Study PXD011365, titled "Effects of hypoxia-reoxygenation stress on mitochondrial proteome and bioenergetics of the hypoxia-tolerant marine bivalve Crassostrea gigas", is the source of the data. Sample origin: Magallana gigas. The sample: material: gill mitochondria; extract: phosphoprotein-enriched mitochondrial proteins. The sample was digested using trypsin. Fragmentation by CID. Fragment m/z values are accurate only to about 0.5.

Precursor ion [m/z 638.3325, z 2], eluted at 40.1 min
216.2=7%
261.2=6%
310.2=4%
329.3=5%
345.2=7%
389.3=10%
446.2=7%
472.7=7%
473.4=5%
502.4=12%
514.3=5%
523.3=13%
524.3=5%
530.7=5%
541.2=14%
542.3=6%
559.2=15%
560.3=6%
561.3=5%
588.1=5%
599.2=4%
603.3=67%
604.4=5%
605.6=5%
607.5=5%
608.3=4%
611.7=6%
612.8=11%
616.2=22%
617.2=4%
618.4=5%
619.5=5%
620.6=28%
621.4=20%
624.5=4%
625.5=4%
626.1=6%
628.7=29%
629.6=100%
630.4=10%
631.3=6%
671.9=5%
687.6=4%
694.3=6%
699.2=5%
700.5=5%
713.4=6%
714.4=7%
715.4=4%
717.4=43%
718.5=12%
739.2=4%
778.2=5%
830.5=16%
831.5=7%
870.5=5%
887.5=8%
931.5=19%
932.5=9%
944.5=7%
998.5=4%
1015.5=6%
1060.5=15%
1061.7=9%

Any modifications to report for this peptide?
The answer is no.

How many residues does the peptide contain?
Number of residues: 11.

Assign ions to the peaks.
261.2 → y_2+ +NK
389.3 → y_3+ +Q
502.4 → y_4+ +L
717.4 → y_6+ +TN
830.5 → y_7+ +L
931.5 → y_8+ +T
1060.5 → y_9+ +E
216.2 → b_2+ +TN
345.2 → b_3+ +E
446.2 → b_4+ +T
559.2 → b_5+ +L
887.5 → b_8+ +TNL
1015.5 → b_9+ +Q
700.5 → y_6-NH3+
541.2 → b_5-H2O+
870.5 → b_8-NH3+
998.5 → b_9-NH3+
629.6 → prec-H2O++
560.3 → b_5+ isotope
718.5 → y_6+ isotope
831.5 → y_7+ isotope
932.5 → y_8+ isotope
1061.7 → y_9+ isotope

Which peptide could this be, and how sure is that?
1. TNETLTNLQNK, probability 0.99